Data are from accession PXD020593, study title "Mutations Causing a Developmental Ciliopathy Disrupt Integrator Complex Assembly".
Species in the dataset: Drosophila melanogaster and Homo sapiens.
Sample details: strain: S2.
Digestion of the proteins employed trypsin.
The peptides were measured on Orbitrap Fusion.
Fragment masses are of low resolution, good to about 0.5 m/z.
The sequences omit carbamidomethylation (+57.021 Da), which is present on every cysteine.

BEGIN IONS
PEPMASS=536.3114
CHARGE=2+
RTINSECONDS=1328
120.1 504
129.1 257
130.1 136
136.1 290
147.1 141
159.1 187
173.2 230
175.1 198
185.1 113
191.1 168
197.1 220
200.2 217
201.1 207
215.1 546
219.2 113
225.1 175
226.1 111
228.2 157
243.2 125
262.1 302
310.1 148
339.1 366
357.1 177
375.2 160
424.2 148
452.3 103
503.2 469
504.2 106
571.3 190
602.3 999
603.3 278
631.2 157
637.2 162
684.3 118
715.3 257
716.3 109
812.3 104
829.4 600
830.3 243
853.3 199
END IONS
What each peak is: 175.1: y(1) +R, 262.1: y(2) +S, 375.2: y(3) +L, 503.2: y(4) +Q, 602.3: y(5) +V, 715.3: y(6) +I, 829.4: y(7) +N, 357.1: b(3) +EIN, 225.1: b(2)-H2O, 339.1: b(3)-H2O, 452.3: b(4)-H2O, 215.1: a(2), 243.2: b(2) or y(4)-H2O++, 504.2: y(4) isotope, 603.3: y(5) isotope, 716.3: y(6) isotope, 830.3: y(7) isotope
Proposed peptide: EINIVQLSR
Estimated confidence: near certain, 99%
Modifications: none | Precursor mass error: -0.2 ppm | Intensity explained: 55% | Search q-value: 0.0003